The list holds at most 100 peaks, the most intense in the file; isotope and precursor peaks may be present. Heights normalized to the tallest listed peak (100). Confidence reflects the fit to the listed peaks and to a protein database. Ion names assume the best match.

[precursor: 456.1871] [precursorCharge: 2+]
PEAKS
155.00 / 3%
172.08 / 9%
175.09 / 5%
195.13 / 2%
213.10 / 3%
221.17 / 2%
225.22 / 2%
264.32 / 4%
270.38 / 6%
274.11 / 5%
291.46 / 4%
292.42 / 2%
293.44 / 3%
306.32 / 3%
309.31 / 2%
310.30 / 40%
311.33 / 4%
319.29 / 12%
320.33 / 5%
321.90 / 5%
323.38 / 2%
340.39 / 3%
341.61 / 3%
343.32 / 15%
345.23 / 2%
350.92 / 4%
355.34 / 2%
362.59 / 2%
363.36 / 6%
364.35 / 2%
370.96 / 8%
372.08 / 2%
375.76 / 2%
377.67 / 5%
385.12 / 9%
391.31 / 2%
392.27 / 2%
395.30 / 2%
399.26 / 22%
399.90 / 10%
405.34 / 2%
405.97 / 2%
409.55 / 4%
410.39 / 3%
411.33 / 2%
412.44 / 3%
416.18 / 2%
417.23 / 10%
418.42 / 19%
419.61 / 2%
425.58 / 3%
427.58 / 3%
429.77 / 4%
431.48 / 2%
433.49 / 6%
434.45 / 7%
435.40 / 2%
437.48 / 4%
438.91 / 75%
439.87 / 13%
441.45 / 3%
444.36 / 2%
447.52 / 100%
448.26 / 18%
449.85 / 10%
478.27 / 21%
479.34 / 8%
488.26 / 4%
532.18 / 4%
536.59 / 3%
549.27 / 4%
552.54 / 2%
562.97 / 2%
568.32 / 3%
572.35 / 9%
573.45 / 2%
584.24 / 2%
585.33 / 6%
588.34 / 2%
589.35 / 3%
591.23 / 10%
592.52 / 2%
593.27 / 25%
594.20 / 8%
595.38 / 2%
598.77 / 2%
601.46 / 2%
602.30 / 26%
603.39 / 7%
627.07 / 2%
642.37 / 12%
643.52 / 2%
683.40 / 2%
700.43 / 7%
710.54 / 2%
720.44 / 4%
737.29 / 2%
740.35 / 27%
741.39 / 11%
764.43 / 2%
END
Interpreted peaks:
precursor-H2O²⁺	447.52
y(6)	740.35
y(5)	593.27
y(4)	478.27
b(3)	319.29
y(6) iso1	741.39
b(4)-NH3	417.23
b(2)	172.08
y(5) iso1	594.20
y(4) iso1	479.34
y(1)	175.09
b(5)-NH3	532.18
b(5)	549.27
b(2)-NH3	155.00
y(3)-H2O	345.23
Best candidate: GNFDDGMR (prob. 0.99)
Monoisotopic mass: 910.3603 Da; Explained intensity: 33%; Backbone bonds with an ion: 5 of 7; Measured neutral mass: 910.360 Da; Residues whose order the peaks leave open: G1-N2, G6-M7

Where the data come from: The study's record names Bathymodiolus thermophilus and Bathymodiolus azoricus. Experimental condition: material: gill tissue. Cleaved with trypsin. Expect fragment mass errors of up to 0.5 m/z.